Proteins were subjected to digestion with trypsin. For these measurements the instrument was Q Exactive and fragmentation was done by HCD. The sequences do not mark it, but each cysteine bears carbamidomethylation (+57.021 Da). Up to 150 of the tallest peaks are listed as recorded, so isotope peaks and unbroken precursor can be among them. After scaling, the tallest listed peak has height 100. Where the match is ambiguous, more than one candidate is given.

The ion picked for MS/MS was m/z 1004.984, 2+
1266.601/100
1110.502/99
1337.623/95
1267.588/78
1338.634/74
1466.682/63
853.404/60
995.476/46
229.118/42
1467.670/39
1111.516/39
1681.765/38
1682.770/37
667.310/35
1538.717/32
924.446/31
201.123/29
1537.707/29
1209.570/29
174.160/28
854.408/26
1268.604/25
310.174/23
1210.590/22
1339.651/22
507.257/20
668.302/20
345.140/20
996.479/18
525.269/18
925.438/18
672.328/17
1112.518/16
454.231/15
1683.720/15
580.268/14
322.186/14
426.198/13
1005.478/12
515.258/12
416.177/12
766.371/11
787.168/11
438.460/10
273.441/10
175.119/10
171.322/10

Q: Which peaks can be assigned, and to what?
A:
175.119	y1
322.186	y2
580.268	y4
667.310	y5
766.371	y6
853.404	y7
924.446	y8
995.476	y9
1110.502	y10
1209.570	y11
1266.601	y12
1337.623	y13
1466.682	y14
1537.707	y15
1681.765	y17
229.118	b2
310.174	b3-H2O
454.231	b5-H2O
525.269	b6-H2O
201.123	a2
345.140	internal GSAE
854.408	y7 iso1
996.479	y9 iso1
1338.634	y13 iso1
1538.717	y15 iso1
1682.770	y17 iso1

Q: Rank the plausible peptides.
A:
#1 EVVGSAEAGVDAASVSEEFR	very likely